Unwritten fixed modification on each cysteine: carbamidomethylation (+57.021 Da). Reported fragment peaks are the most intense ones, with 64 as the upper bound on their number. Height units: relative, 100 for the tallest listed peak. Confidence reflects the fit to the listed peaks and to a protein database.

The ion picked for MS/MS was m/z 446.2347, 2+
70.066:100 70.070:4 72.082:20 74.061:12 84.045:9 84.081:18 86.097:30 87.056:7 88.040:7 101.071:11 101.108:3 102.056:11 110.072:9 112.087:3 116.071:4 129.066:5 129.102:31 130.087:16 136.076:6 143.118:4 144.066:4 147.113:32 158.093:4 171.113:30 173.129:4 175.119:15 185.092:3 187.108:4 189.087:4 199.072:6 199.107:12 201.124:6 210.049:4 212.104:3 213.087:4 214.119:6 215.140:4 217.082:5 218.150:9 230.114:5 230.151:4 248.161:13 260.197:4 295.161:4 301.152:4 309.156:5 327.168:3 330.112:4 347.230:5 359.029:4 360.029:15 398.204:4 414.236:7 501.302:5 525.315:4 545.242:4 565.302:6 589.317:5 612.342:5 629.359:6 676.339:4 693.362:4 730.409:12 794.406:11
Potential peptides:
  PTQAM(ox)VTK: 90%
Theoretical neutral mass: 890.4532 Da
Explained intensity: 67%
Measured neutral mass: 890.455 Da
Residues the ladder does not order: none
Annotated peaks: 70.066 Imm-P, 147.113 y1+, 129.102 y1-H2O+, 171.113 a2+, 72.082 Imm-V, 84.081 Imm-K-NH3, 130.087 y1-NH3+, 248.161 y2+, 199.107 b2+, 74.061 Imm-T, 730.409 y7-CH4SO+, 101.071 Imm-Q, 794.406 y7+, 84.045 Imm-Q-NH3, 414.236 parent-CH4SO++, 565.302 y5+, 201.124 VT internal, 629.359 y6-CH4SO+, 501.302 y5-CH4SO+, 309.156 b3-H2O+, 230.114 TQ internal, 347.230 y3+, 676.339 y6-NH3+, 398.204 b4+, 230.151 y2-H2O+, 173.129 VT-CO internal, 693.362 y6+, 301.152 TQA internal, 545.242 b5+, 212.104 TQ-H2O internal, 327.168 b3+, 101.108 Imm-K

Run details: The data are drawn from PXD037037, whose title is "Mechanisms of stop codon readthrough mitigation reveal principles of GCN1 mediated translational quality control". Species in the dataset: Caenorhabditis elegans and Homo sapiens. Digestion was done with trypsin. MS/MS on Q Exactive HF, fragmentation by HCD.